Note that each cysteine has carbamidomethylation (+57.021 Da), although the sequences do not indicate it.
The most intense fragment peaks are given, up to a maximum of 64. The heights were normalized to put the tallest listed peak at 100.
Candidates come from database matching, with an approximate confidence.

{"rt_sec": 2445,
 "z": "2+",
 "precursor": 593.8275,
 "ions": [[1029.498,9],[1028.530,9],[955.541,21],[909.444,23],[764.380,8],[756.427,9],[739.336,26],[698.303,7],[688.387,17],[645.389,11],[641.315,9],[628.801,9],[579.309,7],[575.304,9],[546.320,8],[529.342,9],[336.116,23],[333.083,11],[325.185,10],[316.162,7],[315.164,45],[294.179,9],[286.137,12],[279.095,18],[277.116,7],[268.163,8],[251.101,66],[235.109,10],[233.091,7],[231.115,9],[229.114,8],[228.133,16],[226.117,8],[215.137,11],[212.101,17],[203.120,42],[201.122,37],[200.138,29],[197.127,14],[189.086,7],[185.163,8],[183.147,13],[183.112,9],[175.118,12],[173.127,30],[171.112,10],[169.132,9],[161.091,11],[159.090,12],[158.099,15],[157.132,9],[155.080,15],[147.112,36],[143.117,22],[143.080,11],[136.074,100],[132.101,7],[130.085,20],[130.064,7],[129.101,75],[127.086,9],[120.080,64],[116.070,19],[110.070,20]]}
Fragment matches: -
Best candidate: no confident match
Precursor neutral mass: 1185.640 Da

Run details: Conditions of this sample: organism: human gut metagenome; material: feces (ex vivo cultured gut microbiota). The proteins had been digested by trypsin. Instrument = Orbitrap Exploris 480; fragmentation = HCD.